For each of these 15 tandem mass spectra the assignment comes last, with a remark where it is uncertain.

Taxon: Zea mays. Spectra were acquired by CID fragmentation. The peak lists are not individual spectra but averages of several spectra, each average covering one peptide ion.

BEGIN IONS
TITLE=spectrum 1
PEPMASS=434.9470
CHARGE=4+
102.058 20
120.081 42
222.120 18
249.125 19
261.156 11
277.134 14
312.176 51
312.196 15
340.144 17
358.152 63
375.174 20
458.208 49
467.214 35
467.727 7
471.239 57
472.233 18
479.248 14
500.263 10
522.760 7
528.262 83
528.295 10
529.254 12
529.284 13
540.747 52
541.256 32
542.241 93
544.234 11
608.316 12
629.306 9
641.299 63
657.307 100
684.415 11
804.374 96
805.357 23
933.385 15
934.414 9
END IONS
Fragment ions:
y2+ +HR	312.176
y4+ +DD	542.241
y5+ +V	641.299
y8++ +FEY	540.747
b3+ +HGY	358.152
b4+ +I	471.239
b5+ +G	528.262
b6+ +E	657.307
b7+ +F	804.374
b8++ +E	467.214
b3-H2O+	340.144
b8-H2O++	458.208
a5+	500.263
a6+	629.306
immonium E	102.058
immonium F	120.081
y8++ 13C	541.256
Ranking:
* HGYIGEFEYVDDHR [99%]

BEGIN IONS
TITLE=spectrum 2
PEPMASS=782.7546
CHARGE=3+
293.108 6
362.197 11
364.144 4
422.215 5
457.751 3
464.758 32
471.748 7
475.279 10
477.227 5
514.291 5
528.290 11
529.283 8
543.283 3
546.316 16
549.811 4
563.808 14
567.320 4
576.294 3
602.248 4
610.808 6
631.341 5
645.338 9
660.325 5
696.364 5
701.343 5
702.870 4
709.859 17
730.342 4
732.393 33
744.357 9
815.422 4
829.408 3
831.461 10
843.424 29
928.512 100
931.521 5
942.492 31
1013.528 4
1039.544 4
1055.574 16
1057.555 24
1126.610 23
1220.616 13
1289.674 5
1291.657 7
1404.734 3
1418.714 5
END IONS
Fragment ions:
y4+	362.197
y5+ +I	475.279
y6+ +A	546.316
y7+ +W	732.393
y8+ +V	831.461
y9+ +P	928.512
y9++	464.758
y10+ +E	1057.555
y10++	529.283
y11+ +Y	1220.616
y11++	610.808
y12+ +A	1291.657
y13+ +L	1404.734
y13++	702.870
b4+	543.283
b6+ +SN	744.357
b7+ +V	843.424
b7++	422.215
b8+ +V	942.492
b8++	471.748
b9+ +L	1055.574
b9++	528.290
b10+ +A	1126.610
b10++	563.808
b11+ +Y	1289.674
b11++	645.338
b12+ +E	1418.714
b12++	709.859
y10-H2O+	1039.544
b12-NH3++	701.343
a7+	815.422
YE internal	293.108
AYE internal	364.144
LAYE internal	477.227
PVWAI internal	567.320
Ranking:
* IKDWSNVVLAYEPVWAIGTGK [99%]

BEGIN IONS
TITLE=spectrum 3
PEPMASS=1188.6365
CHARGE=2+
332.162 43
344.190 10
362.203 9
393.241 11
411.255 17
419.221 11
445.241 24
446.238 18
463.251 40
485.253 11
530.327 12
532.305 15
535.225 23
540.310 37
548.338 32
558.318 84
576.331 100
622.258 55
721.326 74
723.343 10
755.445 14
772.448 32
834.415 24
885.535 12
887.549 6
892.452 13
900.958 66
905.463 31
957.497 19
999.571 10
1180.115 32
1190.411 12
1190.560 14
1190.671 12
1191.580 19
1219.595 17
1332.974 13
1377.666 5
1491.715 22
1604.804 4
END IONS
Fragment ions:
y5+	535.225
y6+ +S	622.258
y7+ +V	721.326
y8+ +I	834.415
y9+ +A	905.463
y12+ +SNI	1219.595
y14+ +SA	1377.666
y15+ +N	1491.715
y16+ +I	1604.804
y18++ +PV	900.958
y19++ +L	957.497
b3+ +ITF	362.203
b4+ +T	463.251
b5+ +L	576.331
b7+ +PV	772.448
b8+ +I	885.535
b9+ +N	999.571
y18-NH3++	892.452
b3-H2O+	344.190
b4-H2O+	445.241
b5-H2O+	558.318
a5+	548.338
prec-NH3++	1180.115
TLPV internal	411.255
Ranking:
* ITFTLPVINSASNIAIVSTGDDK [99%]

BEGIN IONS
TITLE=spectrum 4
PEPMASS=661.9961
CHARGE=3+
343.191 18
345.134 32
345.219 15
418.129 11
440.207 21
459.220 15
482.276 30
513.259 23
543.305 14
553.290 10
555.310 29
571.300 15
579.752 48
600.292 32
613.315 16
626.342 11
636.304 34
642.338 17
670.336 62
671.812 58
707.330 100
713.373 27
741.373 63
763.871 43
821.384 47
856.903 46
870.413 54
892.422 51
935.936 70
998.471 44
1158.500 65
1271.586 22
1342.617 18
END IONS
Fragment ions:
y3+ +AVR	345.219
y4+ +H	482.276
y5+ +M	613.315
y6+ +G	670.336
y7+ +A	741.373
y8+ +E	870.413
y9+ +Q	998.471
y10+ +C[+57.0215]	1158.500
y10++	579.752
y11+ +I	1271.586
y12+ +A	1342.617
y12++	671.812
y13++ +A	707.330
y14++ +I	763.871
y15++ +D	821.384
y16++ +A	856.903
y17++ +A	892.422
y18++ +S	935.936
b4+	343.191
b6+ +DI	571.300
b7+ +A	642.338
b8+ +A	713.373
b5-H2O+	440.207
b6-H2O+	553.290
a6+	543.305
SAAD internal	345.134
C[+57.0215]QE internal	418.129
Ranking:
* ISAADIAAIC[+57.0215]QEAGMHAVR [99%]

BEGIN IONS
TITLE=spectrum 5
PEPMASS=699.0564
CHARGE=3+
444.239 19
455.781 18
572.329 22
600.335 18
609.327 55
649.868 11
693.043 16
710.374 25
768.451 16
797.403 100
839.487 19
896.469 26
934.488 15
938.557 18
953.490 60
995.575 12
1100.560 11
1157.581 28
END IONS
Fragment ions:
y5+	609.327
y6+ +T	710.374
y7+ +S	797.403
y8+ +V	896.469
y9+ +G	953.490
y10+ +F	1100.560
y11+ +G	1157.581
y18++	934.488
b4+	444.239
b5+ +K	572.329
b7+ +PV	768.451
b8+ +A	839.487
b9+ +V	938.557
b10+ +G	995.575
b12++ +FG	600.335
b13++ +V	649.868
prec-H2O+++	693.043
Ranking:
* KVTDKPVAVGFGVSTPEHVK [99%]

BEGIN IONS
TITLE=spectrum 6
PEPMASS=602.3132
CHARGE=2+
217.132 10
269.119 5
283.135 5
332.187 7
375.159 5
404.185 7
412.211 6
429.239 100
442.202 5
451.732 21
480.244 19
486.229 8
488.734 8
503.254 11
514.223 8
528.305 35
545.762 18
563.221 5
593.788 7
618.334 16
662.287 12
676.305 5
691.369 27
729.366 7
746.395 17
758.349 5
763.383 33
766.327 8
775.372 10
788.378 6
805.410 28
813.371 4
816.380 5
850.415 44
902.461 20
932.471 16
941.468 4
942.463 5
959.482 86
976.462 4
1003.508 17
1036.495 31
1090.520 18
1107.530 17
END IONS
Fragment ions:
y3+ +GQK	332.187
y4+ +P	429.239
y5+ +V	528.305
y6+ +Y	691.369
y7+ +N	805.410
y8+ +P	902.461
y8++	451.732
y9+ +G	959.482
y9++	480.244
y10+ +M	1090.520
y10++	545.762
b6+	676.305
b7+ +V	775.372
y4-NH3+	412.211
y7-NH3+	788.378
y9-NH3+	942.463
b7-NH3+	758.349
a2+	217.132
prec-NH3++	593.788
GPN internal	269.119
PGQ internal	283.135
PNY internal	375.159
Ranking:
* IMGPNYVPGQK [99%]

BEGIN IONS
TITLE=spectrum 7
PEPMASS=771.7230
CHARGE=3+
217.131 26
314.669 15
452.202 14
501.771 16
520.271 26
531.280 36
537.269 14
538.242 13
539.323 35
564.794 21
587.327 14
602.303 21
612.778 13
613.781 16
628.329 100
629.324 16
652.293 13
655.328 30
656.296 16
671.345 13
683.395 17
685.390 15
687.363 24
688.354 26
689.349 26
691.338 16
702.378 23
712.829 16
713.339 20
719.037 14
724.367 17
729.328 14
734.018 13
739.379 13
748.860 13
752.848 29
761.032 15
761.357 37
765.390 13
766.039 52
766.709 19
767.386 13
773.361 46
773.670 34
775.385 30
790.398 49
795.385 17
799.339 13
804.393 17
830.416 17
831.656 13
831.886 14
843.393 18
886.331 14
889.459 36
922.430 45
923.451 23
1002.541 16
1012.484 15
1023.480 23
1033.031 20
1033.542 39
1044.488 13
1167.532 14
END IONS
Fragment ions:
y5+	531.280
y6+ +P	628.329
y6++	314.669
y7+ +F	775.385
y8+ +M[+15.9949]	922.430
y9+ +T	1023.480
y11+ +GS	1167.532
y12++ +G	612.778
y13++ +S	656.296
y14++ +L	712.829
b4+	520.271
b6+ +GN	691.338
b7+ +V	790.398
b8+ +V	889.459
b9+ +L	1002.541
b9++	501.771
b12++ +SGG	602.303
b16++	843.393
b20++	1012.484
b7-NH3+	773.361
b11-H2O++	564.794
b14-H2O++	687.363
b15-NH3++	761.357
prec-NH3+++	766.039
y6+ 13C	629.324
y14++ 13C	713.339
Ranking:
* KDLYGNVVLSGGSTM[+15.9949]FPGIADR [99%]

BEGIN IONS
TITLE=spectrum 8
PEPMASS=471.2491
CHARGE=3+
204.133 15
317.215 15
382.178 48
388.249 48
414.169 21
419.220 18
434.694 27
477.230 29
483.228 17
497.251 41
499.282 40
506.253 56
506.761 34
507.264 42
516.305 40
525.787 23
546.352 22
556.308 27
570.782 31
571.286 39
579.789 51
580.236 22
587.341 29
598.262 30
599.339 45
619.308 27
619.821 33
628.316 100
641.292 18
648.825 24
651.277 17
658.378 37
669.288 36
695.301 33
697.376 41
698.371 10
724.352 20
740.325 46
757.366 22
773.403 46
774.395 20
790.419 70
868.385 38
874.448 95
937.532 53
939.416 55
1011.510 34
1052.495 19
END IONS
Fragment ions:
y2+ +GK	204.133
y3+ +L	317.215
y4+ +A	388.249
y5+ +Q	516.305
y6+ +A	587.341
y7+ +A	658.378
y8+ +D	773.403
y9+ +T	874.448
y10+ +H	1011.510
y10++	506.253
y11++ +F	579.789
y12++ +P	628.316
y5-NH3+	499.282
y10-H2O++	497.251
y11-H2O++	570.782
y12-H2O++	619.308
PFH internal	382.178
PFHT internal	483.228
PFHTDA internal	669.288
y10++ 13C	506.761
y10++ 13C2	507.264
y11-H2O++ 13C	571.286
y8+ 13C	774.395
Ranking:
* GVPFHTDAAQALGK [99%]

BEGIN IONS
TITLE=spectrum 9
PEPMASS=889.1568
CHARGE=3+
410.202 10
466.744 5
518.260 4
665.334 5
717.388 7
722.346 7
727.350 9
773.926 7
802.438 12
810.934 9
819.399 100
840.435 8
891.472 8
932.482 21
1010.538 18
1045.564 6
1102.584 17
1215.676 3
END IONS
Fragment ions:
y5+	518.260
y7+ +GF	722.346
y8+ +P	819.399
y8++	410.202
y9+ +I	932.482
y9++	466.744
y10+ +I	1045.564
y11+ +G	1102.584
y12+ +L	1215.676
b7+	727.350
b8+ +L	840.435
b10+ +GL	1010.538
Ranking:
* ISTPEAQLGLPELTLGIIPGFGGTQR [90%]

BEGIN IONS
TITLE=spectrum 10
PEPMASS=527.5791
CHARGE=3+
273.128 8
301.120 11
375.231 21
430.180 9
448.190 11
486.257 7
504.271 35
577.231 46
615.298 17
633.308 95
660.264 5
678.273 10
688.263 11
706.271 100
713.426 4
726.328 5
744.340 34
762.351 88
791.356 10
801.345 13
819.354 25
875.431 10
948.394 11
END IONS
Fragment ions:
y3+ +SLR	375.231
y4+ +E	504.271
y5+ +E	633.308
y6+ +E	762.351
y7+ +L	875.431
b3+ +HYF	448.190
b4+ +E	577.231
b5+ +E	706.271
b6+ +L	819.354
b7+ +E	948.394
y4-H2O+	486.257
y5-H2O+	615.298
y6-H2O+	744.340
b3-H2O+	430.180
b5-H2O+	688.263
b6-H2O+	801.345
a2+	273.128
a5+	678.273
a6+	791.356
Ranking:
* HYFEELEEESLR [99%]

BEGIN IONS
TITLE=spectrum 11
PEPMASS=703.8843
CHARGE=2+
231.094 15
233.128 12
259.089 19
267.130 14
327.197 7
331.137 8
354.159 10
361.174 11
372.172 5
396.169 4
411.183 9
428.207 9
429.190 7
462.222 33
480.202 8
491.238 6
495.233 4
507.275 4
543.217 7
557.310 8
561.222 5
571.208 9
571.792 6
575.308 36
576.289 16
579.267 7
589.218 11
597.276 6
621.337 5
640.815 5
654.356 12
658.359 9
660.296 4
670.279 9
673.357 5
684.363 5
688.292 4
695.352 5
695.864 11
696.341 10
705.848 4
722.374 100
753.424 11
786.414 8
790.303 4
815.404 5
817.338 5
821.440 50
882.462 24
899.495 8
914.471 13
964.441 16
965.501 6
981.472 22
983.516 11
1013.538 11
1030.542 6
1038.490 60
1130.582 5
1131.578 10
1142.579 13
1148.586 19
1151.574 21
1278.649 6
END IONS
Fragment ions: no assignments
Ranking: no confident match

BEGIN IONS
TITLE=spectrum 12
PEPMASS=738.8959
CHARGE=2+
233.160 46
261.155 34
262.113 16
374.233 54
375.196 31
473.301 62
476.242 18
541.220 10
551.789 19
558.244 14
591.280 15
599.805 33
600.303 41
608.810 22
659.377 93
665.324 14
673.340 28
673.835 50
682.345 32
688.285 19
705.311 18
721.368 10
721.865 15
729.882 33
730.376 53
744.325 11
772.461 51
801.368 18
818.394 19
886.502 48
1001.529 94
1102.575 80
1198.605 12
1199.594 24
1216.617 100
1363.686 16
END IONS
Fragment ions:
y3+ +NLK	374.233
y4+ +V	473.301
y5+ +W	659.377
y6+ +L	772.461
y7+ +N	886.502
y8+ +N[+0.9840]	1001.529
y9+ +T	1102.575
y9++	551.789
y10+ +N	1216.617
y10++	608.810
y11+ +F	1363.686
y11++	682.345
b2+ +IF	261.155
b3+ +N	375.196
b4+ +T	476.242
b6+ +N[+0.9840]N	705.311
b7+ +L	818.394
y10-H2O+	1198.605
y10-H2O++	599.805
y10-NH3++	600.303
y11-H2O++	673.340
y11-NH3++	673.835
b6-NH3+	688.285
b7-NH3+	801.368
a2+	233.160
prec-H2O++	729.882
prec-NH3++	730.376
FN internal	262.113
Ranking:
* IFNTN[+0.9840]NLWVNLK [98%]

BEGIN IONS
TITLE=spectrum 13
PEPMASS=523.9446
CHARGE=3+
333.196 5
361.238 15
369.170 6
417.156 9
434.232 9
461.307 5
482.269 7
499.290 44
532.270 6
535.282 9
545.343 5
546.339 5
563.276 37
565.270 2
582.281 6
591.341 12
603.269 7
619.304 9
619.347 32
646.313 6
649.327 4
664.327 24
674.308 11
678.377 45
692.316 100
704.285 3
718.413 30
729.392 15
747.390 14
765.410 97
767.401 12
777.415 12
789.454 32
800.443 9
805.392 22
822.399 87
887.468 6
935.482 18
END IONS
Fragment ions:
y3+ +LTK	361.238
y5+ +MV	591.341
y6+ +S	678.377
y7+ +S	765.410
b4+	434.232
b5+ +E	563.276
b6+ +E	692.316
b7+ +I	805.392
y7-H2O+	747.390
b6-H2O+	674.308
a5+	535.282
a6+	664.327
SAEE internal	417.156
Ranking:
* KFSAEEISSMVLTK [99%]

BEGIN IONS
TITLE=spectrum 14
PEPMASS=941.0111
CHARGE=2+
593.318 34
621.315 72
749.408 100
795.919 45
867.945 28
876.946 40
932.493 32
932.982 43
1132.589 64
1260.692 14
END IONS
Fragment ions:
y11+	1132.589
y16++	876.946
b5+	621.315
b6+ +K	749.408
b16++	867.945
a5+	593.318
Ranking:
* KYTEVKPALTNMVSATK [90%]

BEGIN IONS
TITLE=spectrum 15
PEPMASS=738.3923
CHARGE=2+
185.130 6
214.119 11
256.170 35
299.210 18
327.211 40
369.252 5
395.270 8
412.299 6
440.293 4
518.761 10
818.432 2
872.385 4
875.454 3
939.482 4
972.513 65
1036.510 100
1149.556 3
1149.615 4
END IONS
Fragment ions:
y9+	939.482
y10+ +P	1036.510
y10++	518.761
y11+ +L	1149.615
b2+ +IA	185.130
b3+ +A	256.170
b4+ +A	327.211
b5+ +L	440.293
y8-CH4SO+	818.432
y9-CH4SO+	875.454
y10-CH4SO+	972.513
a4+	299.210
a5+	412.299
AAA internal	214.119
Ranking:
* IAAALPGM[+15.9949]ETLSSAK [90%]